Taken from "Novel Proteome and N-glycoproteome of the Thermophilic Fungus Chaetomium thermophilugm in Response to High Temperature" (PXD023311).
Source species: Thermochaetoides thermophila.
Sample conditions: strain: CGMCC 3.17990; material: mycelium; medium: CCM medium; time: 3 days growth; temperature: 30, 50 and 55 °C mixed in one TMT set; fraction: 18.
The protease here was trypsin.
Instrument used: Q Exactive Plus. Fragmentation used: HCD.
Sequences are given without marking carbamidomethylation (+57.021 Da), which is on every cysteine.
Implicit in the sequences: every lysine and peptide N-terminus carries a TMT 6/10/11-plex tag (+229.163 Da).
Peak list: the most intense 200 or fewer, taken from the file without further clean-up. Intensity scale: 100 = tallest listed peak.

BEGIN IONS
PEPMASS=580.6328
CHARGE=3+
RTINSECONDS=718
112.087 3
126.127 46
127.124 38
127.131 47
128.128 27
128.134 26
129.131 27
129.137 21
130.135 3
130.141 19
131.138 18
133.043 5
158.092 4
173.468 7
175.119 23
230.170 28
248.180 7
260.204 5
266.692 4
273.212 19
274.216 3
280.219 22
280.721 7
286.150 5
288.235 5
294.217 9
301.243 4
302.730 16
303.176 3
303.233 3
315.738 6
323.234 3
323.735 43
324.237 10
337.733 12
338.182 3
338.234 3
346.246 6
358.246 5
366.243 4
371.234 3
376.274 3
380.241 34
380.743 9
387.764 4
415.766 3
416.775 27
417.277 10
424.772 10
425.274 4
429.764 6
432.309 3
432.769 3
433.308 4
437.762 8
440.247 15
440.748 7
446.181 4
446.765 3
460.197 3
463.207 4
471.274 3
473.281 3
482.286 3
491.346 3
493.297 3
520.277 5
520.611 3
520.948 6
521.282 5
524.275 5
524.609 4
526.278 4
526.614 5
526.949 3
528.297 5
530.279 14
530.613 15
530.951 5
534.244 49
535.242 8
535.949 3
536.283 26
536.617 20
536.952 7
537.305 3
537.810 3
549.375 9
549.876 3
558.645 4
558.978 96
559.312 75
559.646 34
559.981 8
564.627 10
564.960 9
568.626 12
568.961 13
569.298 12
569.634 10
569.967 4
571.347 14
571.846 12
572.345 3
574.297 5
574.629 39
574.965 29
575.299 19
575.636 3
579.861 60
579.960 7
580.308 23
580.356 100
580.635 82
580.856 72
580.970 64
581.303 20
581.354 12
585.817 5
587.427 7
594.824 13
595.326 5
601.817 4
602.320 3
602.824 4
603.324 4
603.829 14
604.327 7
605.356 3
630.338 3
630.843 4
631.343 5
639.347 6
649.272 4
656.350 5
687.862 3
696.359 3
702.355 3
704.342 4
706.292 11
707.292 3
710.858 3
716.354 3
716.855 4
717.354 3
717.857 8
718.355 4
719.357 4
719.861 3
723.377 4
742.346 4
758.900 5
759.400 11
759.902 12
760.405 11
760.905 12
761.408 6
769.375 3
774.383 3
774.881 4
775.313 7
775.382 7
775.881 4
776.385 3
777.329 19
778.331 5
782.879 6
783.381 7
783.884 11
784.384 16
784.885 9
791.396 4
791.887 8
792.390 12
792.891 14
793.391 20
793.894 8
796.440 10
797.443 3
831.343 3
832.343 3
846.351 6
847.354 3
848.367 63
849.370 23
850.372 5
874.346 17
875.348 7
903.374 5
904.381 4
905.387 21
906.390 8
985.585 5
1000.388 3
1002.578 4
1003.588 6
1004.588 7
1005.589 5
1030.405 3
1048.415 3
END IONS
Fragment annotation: [(112.087, "imm. R-NH3"), (126.127, "reporter ion"), (127.124, "reporter ion"), (127.131, "reporter ion"), (128.128, "reporter ion"), (128.134, "reporter ion"), (129.131, "reporter ion"), (129.137, "reporter ion"), (130.135, "reporter ion"), (130.141, "reporter ion"), (131.138, "reporter ion"), (133.043, "imm. C(cam)"), (158.092, "y1-NH3"), (175.119, "y1"), (230.170, "tag ion"), (286.150, "y2-NH3"), (294.217, "b1++"), (303.176, "y2"), (337.733, "b2++"), (338.234, "b2++ 13C"), (437.762, "b3-H2O++"), (446.181, "y3-NH3"), (446.765, "b3++"), (463.207, "y3"), (473.281, "b4-H2O++"), (482.286, "b4++"), (534.244, "y4"), (537.305, "b6-H2O++"), (537.810, "b6-H2O++ 13C"), (574.629, "precursor-H2O+++"), (574.965, "precursor-H2O+++ 13C"), (575.299, "precursor-H2O+++ 13C2"), (575.636, "precursor-H2O+++ 13C3"), (580.635, "precursor+++"), (580.970, "precursor+++ 13C"), (581.303, "precursor+++ 13C2"), (587.427, "b1"), (594.824, "b7-H2O++"), (595.326, "b7-H2O++ 13C"), (603.829, "b7++"), (604.327, "b7++ 13C"), (630.338, "b8-H2O++"), (630.843, "b8-H2O++ 13C"), (631.343, "b8-H2O++ 13C2"), (639.347, "b8++"), (649.272, "y5"), (706.292, "y6"), (707.292, "y6 13C"), (774.383, "b10-H2O++"), (774.881, "b10-NH3++"), (777.329, "y7"), (778.331, "y7 13C"), (831.343, "y8-NH3"), (832.343, "y8-NH3 13C"), (848.367, "y8"), (849.370, "y8 13C"), (850.372, "y8 13C2"), (1048.415, "y9-H2O")]
Sequence: KSW[+31.9898]AAGDACQR
Certainty: 0.90
Calculated mass: 1738.8826 Da
Error: -3.5 ppm
Explained intensity: 38%
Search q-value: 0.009
Observed mass: 1738.877 Da
Residues whose order the peaks leave open: none